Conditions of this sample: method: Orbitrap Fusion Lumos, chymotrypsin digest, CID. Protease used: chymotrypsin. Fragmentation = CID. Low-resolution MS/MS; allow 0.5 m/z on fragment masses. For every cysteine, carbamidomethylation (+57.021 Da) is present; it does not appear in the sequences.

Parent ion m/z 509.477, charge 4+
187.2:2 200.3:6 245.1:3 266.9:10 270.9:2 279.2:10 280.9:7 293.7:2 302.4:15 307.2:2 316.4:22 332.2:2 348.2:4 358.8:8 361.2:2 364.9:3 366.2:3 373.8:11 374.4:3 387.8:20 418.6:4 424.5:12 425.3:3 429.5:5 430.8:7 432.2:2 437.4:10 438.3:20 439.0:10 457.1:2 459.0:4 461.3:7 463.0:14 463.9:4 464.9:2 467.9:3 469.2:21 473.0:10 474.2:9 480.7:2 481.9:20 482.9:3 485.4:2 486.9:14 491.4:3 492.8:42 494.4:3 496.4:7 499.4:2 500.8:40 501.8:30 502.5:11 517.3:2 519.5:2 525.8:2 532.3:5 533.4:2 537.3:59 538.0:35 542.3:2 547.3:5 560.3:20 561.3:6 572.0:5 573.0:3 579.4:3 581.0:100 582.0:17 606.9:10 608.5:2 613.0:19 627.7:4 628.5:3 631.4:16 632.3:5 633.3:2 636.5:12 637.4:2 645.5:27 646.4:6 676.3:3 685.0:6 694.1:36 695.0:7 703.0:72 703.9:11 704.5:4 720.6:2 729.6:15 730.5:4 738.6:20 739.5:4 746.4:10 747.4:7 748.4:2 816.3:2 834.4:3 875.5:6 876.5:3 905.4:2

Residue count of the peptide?
Length: 18 residues.

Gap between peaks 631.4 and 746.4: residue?
The gap amounts to 115.0; the matching residue is aspartate (D) at residue mass 115.0.

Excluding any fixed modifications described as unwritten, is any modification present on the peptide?
No, none.

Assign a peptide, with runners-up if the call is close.
- AKTCVADESAENCDKSLH - 99%

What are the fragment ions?
200.3 [b2] | 316.4 [b6^2+] | 373.8 [b7^2+] | 387.8 [y10^3+] | 437.4 [y7^2+] | 438.3 [b8^2+] | 461.3 [b4] | 469.2 [y12^3+] | 481.9 [b9^2+] | 492.8 [y13^3+] | 537.3 [y9^2+] | 560.3 [b5] | 561.3 [b5 13C] | 581.0 [y10^2+] | 631.4 [b6] | 632.3 [b6 13C] | 636.5 [y11-H2O^2+] | 645.5 [y11^2+] | 703.0 [y12^2+] | 738.6 [y13^2+] | 746.4 [b7] | 875.5 [b8] | 876.5 [b8 13C]

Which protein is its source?
Albumin (ALB, P02768), residues 74 to 91.

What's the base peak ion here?
m/z 581.0 is assigned as y10^2+, that is, the last 10 residues (SAENCDKSLH), charge 2+.

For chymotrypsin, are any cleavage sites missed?
Missed cleavages: 1; C-terminal to L17.